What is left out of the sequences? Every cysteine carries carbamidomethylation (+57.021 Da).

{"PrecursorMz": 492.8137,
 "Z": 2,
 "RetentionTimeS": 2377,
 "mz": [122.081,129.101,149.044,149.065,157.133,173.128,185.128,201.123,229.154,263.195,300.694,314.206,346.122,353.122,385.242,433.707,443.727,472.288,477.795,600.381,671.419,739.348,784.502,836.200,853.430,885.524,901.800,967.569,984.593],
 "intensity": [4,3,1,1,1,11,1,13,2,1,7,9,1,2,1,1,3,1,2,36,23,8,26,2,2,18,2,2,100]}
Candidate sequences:
1. SLLAPIRSK	45%
2. SILAAIRAVA	25%
3. SLLAKSPLR	5%
The evidence is split between these peptides.
Neutral mass: 983.613 Da
Annotated peaks (best match): y1-H2O 129.101; LA-CO internal 157.133; a2 173.128; LA internal 185.128; b2 201.123; y5++ 300.694; b3 314.206; b4 385.242; y5 600.381; y6 671.419; y7 784.502

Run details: Organism(s): Homo sapiens. Recorded for this sample: strain: Jurkat; material: cells; health: T-cell acute lymphoblastic leukemia; treatment: lysis with sodium deoxycholate; dose: 0.25% (w/v); extract: HLA class I immunoprecipitation (W6/32); fraction: pooled even fractions. The experiment did not involve protease digestion of the sample. Spectra from Orbitrap Fusion Lumos.